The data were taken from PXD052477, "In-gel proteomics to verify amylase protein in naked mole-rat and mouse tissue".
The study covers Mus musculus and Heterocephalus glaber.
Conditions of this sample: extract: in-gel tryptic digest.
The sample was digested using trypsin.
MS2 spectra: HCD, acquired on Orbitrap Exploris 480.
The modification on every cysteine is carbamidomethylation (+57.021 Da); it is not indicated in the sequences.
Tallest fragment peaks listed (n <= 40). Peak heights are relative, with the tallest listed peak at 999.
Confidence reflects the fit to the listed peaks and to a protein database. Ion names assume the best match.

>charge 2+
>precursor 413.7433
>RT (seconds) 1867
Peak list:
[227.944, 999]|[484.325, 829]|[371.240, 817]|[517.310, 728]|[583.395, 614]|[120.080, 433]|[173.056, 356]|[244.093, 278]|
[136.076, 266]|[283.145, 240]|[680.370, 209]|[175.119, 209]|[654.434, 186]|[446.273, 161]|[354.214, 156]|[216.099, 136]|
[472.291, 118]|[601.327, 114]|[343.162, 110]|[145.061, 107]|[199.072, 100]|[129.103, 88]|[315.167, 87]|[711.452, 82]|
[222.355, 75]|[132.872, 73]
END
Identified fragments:
ion	m/z
y1	175.119
y3	371.240
y4	484.325
y5	583.395
y6	654.434
y7	711.452
b2	173.056
b3	244.093
b4	343.162
y3-NH3	354.214
a2	145.061
a3	216.099
a4	315.167
Assignment: N[Deamidated]GAVIPVR
Match confidence: confident
Calculated monoisotopic mass: 825.4709 Da; Precursor mass error: +1.4 ppm; Explained intensity: 52%; Bonds covered: 6 of 7; Order taken from the database: P6-V7